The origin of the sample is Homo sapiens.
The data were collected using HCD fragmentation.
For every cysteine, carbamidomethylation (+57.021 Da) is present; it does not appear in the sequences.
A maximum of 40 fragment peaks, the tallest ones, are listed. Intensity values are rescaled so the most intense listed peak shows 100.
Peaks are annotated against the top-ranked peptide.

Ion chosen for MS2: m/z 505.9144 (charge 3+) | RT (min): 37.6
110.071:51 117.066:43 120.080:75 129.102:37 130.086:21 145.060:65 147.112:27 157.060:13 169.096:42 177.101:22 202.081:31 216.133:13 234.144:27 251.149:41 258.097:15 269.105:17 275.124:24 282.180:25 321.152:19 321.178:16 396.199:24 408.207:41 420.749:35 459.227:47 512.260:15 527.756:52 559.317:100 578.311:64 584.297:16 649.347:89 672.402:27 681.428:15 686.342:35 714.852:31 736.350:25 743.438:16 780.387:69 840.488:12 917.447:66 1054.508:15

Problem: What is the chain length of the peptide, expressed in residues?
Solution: 15 amino acid residues.

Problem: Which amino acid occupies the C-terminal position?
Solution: The residue is lysine (K).

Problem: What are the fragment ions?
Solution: 147.112 is y1 | 234.144 is y2 | 321.178 is y3 | 408.207 is y4 | 578.311 is y6 | 649.347 is y7 | 780.387 is y8 | 917.447 is y9 | 459.227 is y9^2 | 1054.508 is y10 | 527.756 is y10^2 | 584.297 is y11^2 | 686.342 is y13^2 | 714.852 is y14^2 | 145.060 is b2 | 202.081 is b3 | 736.350 is b7 | 129.102 is y1-H2O | 130.086 is y1-NH3 | 216.133 is y2-H2O | 117.066 is a2 | 251.149 is LH internal | 269.105 is HM internal | 275.124 is HH internal | 110.071 is H immonium | 120.080 is F immonium

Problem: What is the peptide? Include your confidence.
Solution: SGGFLHHMAGLSSSK [99%]
Likely interfering peptide: TAPALPSSIR, charge 2, m/z 506.79; its peaks: 559.317 is y5 | 672.402 is y6 | 743.438 is y7 | 840.488 is y8